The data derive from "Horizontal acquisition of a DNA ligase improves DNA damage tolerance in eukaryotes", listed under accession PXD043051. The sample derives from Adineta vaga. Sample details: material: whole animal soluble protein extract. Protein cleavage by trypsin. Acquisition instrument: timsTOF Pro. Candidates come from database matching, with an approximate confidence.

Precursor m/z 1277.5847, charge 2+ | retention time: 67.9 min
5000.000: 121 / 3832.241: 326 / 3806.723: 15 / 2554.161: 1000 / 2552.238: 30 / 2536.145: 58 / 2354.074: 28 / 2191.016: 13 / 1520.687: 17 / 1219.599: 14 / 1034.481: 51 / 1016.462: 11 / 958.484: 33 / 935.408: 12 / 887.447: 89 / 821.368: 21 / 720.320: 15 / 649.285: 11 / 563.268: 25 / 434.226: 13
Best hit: AEYGLDATNVGDEGGFAPNIESAEK (firm)
Mods: none; Chemical formula: C109H164N28O43; Monoisotopic mass: 2553.1507 Da; Error: +1.6 ppm; Share of listed intensity explained: 71%; Bonds covered: 12 of 24; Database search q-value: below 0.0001; Observed mass: 2553.155 Da; Residues the ladder does not order: A1-E2, G4-D6, G11-E13, G14-F16, P18-I20, S22-K25
Interpreted peaks: {"y4": 434.226, "y5": 563.268, "y8": 887.447, "y9": 958.484, "y12": 1219.599, "y15": 1520.687, "y22": 2191.016, "y23": 2354.074, "b6": 649.285, "b7": 720.320, "b8": 821.368, "b9": 935.408, "b10": 1034.481, "b10-18": 1016.462, "parent": 2554.161}